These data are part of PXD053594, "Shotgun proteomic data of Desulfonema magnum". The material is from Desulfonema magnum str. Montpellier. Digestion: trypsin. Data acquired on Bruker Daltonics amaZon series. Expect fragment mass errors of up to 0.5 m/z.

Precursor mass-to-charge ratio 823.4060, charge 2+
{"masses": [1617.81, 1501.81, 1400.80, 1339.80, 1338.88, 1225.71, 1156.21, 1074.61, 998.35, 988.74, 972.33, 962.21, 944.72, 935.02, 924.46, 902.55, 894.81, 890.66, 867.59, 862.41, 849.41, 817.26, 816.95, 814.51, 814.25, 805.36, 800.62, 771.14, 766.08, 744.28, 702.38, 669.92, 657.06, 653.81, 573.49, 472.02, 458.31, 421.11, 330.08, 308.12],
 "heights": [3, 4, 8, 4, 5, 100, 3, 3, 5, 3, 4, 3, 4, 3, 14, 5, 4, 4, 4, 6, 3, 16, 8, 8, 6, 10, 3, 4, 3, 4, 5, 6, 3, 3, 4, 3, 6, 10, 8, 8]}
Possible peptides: {"FC[+57.0215]LPPESIEDLVAR": "very strong, 99%"}
Mods: carbamidomethylation on C2
Elemental formula: C73H116N18O23S
Calculated monoisotopic mass: 1644.8181 Da
Mass error: -12.6 ppm
Protein: 4-hydroxybutyryl-CoA dehydratase (dnm_056620, A0A975GQ26)
Protein's organism: Desulfonema magnum
Annotated peaks:
308.12,b2
421.11,b3
458.31,y4
573.49,y5
669.92,y12^2+
702.38,y6
744.28,b6
902.55,y8
944.72,b8
1225.71,y11
1338.88,y12
1339.80,y12 13C
1400.80,b12